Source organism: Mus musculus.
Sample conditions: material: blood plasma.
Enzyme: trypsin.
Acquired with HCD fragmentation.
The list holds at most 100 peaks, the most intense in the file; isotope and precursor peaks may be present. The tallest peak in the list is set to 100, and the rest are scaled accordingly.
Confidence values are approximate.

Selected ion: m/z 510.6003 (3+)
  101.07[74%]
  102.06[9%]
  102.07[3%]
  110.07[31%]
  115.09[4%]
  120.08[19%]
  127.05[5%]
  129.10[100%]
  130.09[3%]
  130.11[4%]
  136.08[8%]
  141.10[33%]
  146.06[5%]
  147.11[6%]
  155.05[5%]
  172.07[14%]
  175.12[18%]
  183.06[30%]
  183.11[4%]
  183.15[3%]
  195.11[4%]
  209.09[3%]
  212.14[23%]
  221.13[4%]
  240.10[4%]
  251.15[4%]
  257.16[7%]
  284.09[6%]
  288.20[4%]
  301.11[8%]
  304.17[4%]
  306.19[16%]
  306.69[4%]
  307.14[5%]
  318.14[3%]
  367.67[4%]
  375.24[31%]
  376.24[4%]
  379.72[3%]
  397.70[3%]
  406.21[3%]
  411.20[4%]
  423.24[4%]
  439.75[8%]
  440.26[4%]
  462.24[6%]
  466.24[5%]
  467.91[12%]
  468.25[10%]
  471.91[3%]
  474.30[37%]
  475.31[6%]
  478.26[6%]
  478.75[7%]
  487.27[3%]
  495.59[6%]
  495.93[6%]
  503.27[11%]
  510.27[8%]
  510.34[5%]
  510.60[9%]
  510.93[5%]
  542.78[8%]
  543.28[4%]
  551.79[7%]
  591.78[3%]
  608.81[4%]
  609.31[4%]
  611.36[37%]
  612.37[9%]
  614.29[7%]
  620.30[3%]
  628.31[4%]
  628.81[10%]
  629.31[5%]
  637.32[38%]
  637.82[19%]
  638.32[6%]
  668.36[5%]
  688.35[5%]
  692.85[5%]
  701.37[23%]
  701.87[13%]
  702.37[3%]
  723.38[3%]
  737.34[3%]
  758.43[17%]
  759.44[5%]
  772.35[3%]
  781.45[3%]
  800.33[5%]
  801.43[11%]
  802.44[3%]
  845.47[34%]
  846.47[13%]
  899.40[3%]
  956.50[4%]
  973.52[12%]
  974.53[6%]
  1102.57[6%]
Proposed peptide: [+57.0215]-AKGNEQSFHVSLR
ID confidence: 85%
Runners-up: none of these [15%]
Modified residues: carbamidomethylation on the N-terminus
Calculated mass: 1528.7746 Da
Precursor mass error: +2.9 ppm
Intensity explained: 62%
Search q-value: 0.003
Measured neutral mass: 1528.779 Da
Order not fixed by the main ion series: none
Ions assigned: {"175.12": "y_1+ +R", "288.20": "y_2+ +L", "375.24": "y_3+ +S", "474.30": "y_4+ +V", "611.36": "y_5+ +H", "306.19": "y_5++", "758.43": "y_6+ +F", "379.72": "y_6++", "845.47": "y_7+ +S", "423.24": "y_7++", "973.52": "y_8+ +Q", "487.27": "y_8++", "1102.57": "y_9+ +E", "551.79": "y_9++", "608.81": "y_10++ +N", "637.32": "y_11++ +G", "701.37": "y_12++ +K", "467.91": "y_12+++", "257.16": "b_2+ +[+57.0215]-AK", "956.50": "y_8-NH3+", "478.26": "y_8-H2O++", "478.75": "y_8-NH3++", "542.78": "y_9-H2O++", "628.31": "y_11-H2O++", "628.81": "y_11-NH3++", "692.85": "y_12-NH3++", "120.08": "b_2-H2O++", "411.20": "b_4-NH3+", "101.07": "a_1+", "510.60": "parent+++", "172.07": "GN internal", "301.11": "GNE internal", "102.06": "imm. E", "110.07": "imm. H", "102.07": "a_1+ M+1", "306.69": "y_5++ M+1", "376.24": "y_3+ M+1", "468.25": "y_12+++ M+1", "475.31": "y_4+ M+1", "510.93": "parent+++ M+1", "543.28": "y_9-H2O++ M+1", "609.31": "y_10++ M+1", "612.37": "y_5+ M+1", "629.31": "y_11-NH3++ M+1", "637.82": "y_11++ M+1", "638.32": "y_11++ M+2", "701.87": "y_12++ M+1", "702.37": "y_12++ M+2", "759.44": "y_6+ M+1", "846.47": "y_7+ M+1", "974.53": "y_8+ M+1"}